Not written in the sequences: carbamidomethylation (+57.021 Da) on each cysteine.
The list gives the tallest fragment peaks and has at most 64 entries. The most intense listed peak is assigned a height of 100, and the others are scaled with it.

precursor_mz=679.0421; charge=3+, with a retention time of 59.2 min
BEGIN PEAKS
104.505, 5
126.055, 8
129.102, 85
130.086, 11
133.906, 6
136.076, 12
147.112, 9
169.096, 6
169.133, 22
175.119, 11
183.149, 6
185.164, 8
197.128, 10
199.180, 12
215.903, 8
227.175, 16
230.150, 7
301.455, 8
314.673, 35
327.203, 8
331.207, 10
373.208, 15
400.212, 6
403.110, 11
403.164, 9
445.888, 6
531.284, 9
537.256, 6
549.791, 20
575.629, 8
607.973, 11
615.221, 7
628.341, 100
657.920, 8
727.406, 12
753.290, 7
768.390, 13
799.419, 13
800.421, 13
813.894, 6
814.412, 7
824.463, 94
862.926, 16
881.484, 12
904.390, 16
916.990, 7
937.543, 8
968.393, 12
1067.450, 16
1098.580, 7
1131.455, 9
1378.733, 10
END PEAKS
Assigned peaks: 169.096 [internal PA], 169.133 [internal PV-CO], 175.119 [y1], 197.128 [internal PV], 230.150 [internal TK], 314.673 [y6 2+], 327.203 [internal TKP], 331.207 [y3], 531.284 [y5], 549.791 [b11 2+], 628.341 [y6], 727.406 [y7], 824.463 [y8], 881.484 [b18 2+], 937.543 [y9], 1098.580 [b11], 1378.733 [y14]
Best candidate: TTKPTKPAASDLPVPAEGVR
Posterior probability: 0.90
Other contenders: none close
Modifications: none
Molecular formula: C89H151N25O29
Theoretical neutral mass: 2034.1110 Da
Precursor error: -3.2 ppm

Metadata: Species sampled: Sus scrofa domesticus. Proteins were digested with trypsin. Instrument: Q Exactive HF, HCD.